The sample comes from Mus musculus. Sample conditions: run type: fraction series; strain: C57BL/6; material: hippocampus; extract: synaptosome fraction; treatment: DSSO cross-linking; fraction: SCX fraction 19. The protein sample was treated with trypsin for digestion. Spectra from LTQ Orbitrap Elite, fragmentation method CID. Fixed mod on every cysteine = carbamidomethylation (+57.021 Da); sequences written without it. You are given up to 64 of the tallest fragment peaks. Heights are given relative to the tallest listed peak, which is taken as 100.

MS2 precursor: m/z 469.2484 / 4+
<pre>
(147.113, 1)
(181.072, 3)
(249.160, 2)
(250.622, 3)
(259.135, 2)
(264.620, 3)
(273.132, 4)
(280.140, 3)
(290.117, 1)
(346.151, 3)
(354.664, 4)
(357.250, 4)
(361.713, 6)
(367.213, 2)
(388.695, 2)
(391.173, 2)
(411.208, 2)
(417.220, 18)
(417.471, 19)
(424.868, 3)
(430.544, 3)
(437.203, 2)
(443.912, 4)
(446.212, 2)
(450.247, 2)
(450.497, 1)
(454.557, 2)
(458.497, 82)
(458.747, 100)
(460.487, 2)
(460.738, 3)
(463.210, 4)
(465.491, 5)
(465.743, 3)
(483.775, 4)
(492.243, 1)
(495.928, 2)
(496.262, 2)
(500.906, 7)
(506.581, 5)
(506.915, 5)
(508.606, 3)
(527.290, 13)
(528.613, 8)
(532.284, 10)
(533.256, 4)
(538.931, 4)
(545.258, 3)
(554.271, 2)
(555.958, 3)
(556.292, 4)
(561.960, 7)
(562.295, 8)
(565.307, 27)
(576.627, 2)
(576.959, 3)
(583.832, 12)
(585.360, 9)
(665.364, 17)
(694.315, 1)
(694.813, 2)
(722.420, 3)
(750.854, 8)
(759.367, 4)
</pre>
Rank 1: (carb)-HVAGHYISPFHDIPLK
Est. probability: 85%
Chemical formula: C88H128N24O22 | Error: +0.5 ppm | Bond coverage: 12 of 15 | Protein: Inorganic pyrophosphatase 2, mitochondrial (Ppa2, Q91VM9) | Taxon: Mus musculus | Precursor neutral mass: 1872.964 Da | Order not fixed by the main ion series: G4-H5, P9-F10, D12-I13
Assignments: 147.11 y1 +K | 357.25 y3 +PL | 585.36 y5 +DI | 722.42 y6 +H | 361.71 y6^2 | 483.78 y8^2 +PF | 527.29 y9^2 +S | 583.83 y10^2 +I | 665.36 y11^2 +Y | 443.91 y11^3 | 508.61 y13^3 +GH | 532.28 y14^3 +A | 565.31 y15^3 +V | 181.07 b1 +(carb)-H | 280.14 b2 +V | 545.26 b5 +AGH | 273.13 b5^2 | 354.66 b6^2 +Y | 411.21 b7^2 +I | 430.54 b11^3 | 759.37 b13^2 +DI | 506.58 b13^3 | 538.93 b14^3 +P | 576.63 b15^3 +L | 506.92 b13^3 isotope | 576.96 b15^3 isotope